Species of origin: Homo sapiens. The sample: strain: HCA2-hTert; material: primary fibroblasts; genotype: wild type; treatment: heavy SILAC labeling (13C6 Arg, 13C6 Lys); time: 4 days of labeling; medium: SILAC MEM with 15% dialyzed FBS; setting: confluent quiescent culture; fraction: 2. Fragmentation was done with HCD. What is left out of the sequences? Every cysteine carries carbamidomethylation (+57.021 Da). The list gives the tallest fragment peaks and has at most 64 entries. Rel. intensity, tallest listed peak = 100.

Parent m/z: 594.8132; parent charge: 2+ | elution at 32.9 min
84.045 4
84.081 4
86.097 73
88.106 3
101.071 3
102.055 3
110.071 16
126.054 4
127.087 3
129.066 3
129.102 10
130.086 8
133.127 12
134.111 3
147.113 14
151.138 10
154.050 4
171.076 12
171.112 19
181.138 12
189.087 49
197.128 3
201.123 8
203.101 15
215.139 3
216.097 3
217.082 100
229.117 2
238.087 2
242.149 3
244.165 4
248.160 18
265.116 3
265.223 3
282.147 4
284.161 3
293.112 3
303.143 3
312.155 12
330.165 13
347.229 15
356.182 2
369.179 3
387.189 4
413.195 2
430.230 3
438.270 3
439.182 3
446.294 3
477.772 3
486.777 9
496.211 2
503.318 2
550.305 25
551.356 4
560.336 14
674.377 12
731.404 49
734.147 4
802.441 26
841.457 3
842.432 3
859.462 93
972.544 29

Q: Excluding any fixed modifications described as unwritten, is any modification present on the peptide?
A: The answer is no.

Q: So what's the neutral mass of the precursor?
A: Mass (neutral) 1187.612 Da, computed as (m/z − 1.00728) × 2.

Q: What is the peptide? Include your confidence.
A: SELGAGNGGVVTK (prob. 0.99)

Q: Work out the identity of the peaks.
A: 147.113 [y1], 248.160 [y2], 347.229 [y3], 446.294 [y4], 503.318 [y5], 560.336 [y6], 674.377 [y7], 731.404 [y8], 802.441 [y9], 859.462 [y10], 430.230 [y10²⁺], 972.544 [y11], 486.777 [y11²⁺], 217.082 [b2], 330.165 [b3], 387.189 [b4], 129.102 [y1-H2O], 130.086 [y1-NH3], 841.457 [y10-H2O], 842.432 [y10-NH3], 477.772 [y11-H2O²⁺], 312.155 [b3-H2O], 369.179 [b4-H2O], 189.087 [a2], 101.071 [int(GA-CO)], 129.066 [int(GA)], 171.112 [int(LG)], 201.123 [int(VT)], 242.149 [int(LGA)], 84.045 [imm E-H2O], 84.081 [imm K-NH3], 86.097 [imm L/I], 102.055 [imm E]

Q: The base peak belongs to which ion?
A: m/z 217.082 is identified as b2, representing the first 2 residues (SE), charge 1+.

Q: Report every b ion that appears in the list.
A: b2, b3 and b4.

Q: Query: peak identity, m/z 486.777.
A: The ion at m/z 486.777 is y11²⁺, corresponding to the last 11 residues (LGAGNGGVVTK), charge 2+.